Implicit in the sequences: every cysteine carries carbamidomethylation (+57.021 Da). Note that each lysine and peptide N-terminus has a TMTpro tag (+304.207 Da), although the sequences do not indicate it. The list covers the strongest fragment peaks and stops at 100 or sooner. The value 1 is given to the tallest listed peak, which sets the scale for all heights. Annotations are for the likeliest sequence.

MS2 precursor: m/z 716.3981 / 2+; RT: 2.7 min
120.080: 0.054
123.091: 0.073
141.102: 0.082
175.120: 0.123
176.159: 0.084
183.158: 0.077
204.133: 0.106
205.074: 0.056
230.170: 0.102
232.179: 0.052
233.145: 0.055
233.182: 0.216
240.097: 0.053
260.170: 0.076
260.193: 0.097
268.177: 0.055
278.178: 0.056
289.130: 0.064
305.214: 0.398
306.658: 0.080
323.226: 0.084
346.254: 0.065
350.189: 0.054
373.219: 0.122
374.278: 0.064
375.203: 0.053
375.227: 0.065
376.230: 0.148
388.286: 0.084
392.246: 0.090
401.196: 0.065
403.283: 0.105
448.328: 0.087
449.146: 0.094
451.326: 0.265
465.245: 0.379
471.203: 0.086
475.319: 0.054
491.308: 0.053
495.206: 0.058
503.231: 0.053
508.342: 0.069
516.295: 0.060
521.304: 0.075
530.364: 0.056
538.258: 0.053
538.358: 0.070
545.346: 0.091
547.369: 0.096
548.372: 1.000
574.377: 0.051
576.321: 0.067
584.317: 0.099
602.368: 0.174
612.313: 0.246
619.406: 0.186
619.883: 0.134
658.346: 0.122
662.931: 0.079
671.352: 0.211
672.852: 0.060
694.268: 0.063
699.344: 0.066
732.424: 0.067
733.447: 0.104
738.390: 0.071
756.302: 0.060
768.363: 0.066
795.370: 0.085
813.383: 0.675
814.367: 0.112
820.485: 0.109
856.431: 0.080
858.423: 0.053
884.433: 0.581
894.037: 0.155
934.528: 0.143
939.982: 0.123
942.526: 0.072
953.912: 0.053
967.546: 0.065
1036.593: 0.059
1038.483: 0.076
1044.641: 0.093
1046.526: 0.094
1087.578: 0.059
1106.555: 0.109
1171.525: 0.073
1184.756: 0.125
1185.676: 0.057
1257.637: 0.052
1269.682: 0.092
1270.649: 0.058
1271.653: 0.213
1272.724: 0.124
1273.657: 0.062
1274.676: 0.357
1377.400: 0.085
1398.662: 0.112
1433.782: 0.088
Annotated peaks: y1 +K (451.33); y2 +P (548.37); y3 +A (619.41); y4 +N (733.45); y5 +S (820.49); y6 +F (967.55); b1 +C (465.25); b2 +F (612.31); b3 +S (699.34); b4 +N (813.38); b5 +A (884.43); y2-H2O (530.36); b4-H2O (795.37); a2 (584.32); a3 (671.35); a5 (856.43); imm(F) (120.08); cleaved tag (305.21)
Proposed peptide: CFSNAPK
Match probability: 99%
Close rivals: nothing close
Mods: only the fixed ones | Theoretical neutral mass: 1430.7837 Da | Error: -1.4 ppm | Bonds covered: 6 of 6 | Precursor neutral mass: 1430.782 Da | Peptide ends: one end was not made by the enzyme | Order taken from the database: none

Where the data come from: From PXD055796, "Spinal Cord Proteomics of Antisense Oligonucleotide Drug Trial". Sampled organism(s): Homo sapiens. The proteins were cleaved with trypsin. Instrument: Orbitrap Astral, HCD.